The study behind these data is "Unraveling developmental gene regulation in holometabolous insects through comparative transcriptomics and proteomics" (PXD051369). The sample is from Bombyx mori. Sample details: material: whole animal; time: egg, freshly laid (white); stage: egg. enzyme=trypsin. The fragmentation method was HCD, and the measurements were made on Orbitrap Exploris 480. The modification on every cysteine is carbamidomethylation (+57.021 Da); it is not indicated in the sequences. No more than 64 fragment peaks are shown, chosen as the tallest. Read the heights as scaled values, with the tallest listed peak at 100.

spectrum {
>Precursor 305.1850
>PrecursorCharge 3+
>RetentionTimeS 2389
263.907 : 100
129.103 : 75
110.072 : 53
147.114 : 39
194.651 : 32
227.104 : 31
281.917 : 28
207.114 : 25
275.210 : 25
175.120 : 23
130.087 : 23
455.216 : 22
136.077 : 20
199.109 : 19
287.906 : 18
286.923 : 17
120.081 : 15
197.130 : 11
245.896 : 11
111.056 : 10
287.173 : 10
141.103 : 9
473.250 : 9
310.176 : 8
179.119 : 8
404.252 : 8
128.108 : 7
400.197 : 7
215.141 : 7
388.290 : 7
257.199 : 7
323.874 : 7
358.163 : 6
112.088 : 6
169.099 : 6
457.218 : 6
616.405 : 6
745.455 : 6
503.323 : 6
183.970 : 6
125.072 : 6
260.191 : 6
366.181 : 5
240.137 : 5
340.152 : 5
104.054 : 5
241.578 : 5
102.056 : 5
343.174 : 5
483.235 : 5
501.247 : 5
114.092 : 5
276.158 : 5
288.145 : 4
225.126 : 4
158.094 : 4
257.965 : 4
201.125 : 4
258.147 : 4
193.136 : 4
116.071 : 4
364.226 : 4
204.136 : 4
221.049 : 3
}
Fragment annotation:
imm E: 102.056
y1-18: 129.103
y1-17: 130.087
a2: 141.103
y1: 147.114
b2: 169.099
y3(2+): 194.651
y2-18: 257.199
y2: 275.210
y6-18(2+): 364.226
y3: 388.290
y4: 503.323
y5: 616.405
y6: 745.455
Proposed sequence: APEIDIKK
Conf.: high
Elemental formula: C41H72N10O13
Residues whose order the peaks leave open: A1-P2